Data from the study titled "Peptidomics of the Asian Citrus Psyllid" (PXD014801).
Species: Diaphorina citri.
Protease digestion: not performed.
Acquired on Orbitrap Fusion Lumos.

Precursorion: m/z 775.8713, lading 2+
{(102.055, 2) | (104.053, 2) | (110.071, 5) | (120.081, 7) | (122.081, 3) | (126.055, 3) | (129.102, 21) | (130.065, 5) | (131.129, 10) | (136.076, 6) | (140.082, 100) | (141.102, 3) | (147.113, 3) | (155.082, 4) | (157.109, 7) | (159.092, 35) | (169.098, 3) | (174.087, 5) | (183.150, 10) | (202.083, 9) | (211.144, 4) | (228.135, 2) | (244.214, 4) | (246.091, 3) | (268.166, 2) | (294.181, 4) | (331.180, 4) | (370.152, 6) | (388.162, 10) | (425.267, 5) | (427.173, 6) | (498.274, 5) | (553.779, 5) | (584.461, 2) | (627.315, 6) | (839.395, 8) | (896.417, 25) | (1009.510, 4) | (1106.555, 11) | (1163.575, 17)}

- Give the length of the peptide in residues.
  A total of 14 residues.

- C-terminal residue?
  K, that is, lysine.

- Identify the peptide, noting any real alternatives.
  1) NSWGPIGPDEGFFK | 99%

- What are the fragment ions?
  m/z 102.055: imm(E)
m/z 120.081: imm(F)
m/z 129.102: y1-H2O
m/z 147.113: y1
m/z 155.082: internal GP
m/z 159.092: imm(W)
m/z 174.087: a2
m/z 183.150: internal PI-CO
m/z 202.083: b2
m/z 211.144: internal PI
m/z 268.166: internal GPI
m/z 294.181: y2
m/z 370.152: b3-H2O
m/z 388.162: b3
m/z 427.173: b4-H2O
m/z 498.274: y4
m/z 553.779: y10++
m/z 627.315: y5
m/z 839.395: y7
m/z 896.417: y8
m/z 1009.510: y9
m/z 1106.555: y10
m/z 1163.575: y11

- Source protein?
  Cathepsin L1-like (LOC103521261, A0A1S3DMP2), residues 335 to 348 (not unique: other genes encoding it, 5).

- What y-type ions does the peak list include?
  y1, y2, y4, y5, y7, y8, y9, y10 and y11.

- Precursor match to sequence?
  Computed m/z 775.8673, giving +5.1 ppm error.

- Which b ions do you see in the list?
  b2 and b3.